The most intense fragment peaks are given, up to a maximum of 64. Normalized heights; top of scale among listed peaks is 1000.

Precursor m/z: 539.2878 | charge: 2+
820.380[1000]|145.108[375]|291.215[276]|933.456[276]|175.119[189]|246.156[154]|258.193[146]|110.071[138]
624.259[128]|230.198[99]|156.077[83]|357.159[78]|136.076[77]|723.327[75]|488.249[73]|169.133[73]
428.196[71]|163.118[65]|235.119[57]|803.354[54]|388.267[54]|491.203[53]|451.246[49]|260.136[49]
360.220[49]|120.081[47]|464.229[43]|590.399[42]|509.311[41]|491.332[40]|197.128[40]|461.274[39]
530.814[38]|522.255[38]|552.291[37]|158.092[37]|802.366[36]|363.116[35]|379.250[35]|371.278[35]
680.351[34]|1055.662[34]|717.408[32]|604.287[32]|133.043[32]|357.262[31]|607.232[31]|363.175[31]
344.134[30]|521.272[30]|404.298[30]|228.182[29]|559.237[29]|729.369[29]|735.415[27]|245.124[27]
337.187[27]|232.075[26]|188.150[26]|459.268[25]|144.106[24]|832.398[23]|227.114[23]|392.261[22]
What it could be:
1. [iTRAQ4plex]-LPVC[Carbamidomethyl]AMSR (confidence 99%)
Elemental formula: C42[13C]3H80N13[15N]O12S2 | Theoretical neutral mass: 1076.5593 Da | Intensity explained: 50% | Bonds covered: 5 of 7 | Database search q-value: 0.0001 | Species: Mus musculus | Neutral mass: 1076.561 Da
Fragment assignments: 820.380 is y7; 145.108 is whole tag; 175.119 is y1; 258.193 is b1; 624.259 is y5; 230.198 is a1; 357.159 is int. PVC[Carbamidomethyl]; 723.327 is y6; 428.196 is int. PVC[Carbamidomethyl]A; 803.354 is y7-17; 464.229 is y4; 158.092 is y1-17; 802.366 is y7-18; 363.116 is int. C[Carbamidomethyl]AM; 133.043 is immonium C(cam); 607.232 is y5-17; 559.237 is int. PVC[Carbamidomethyl]AM; 245.124 is y2-17

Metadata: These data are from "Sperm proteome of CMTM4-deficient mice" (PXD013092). The sample was taken from Mus musculus. The sample: material: sperm; itraq mix: Cmtm4 knockout and wild type. The digest was prepared with trypsin. The spectra were recorded on Q Exactive.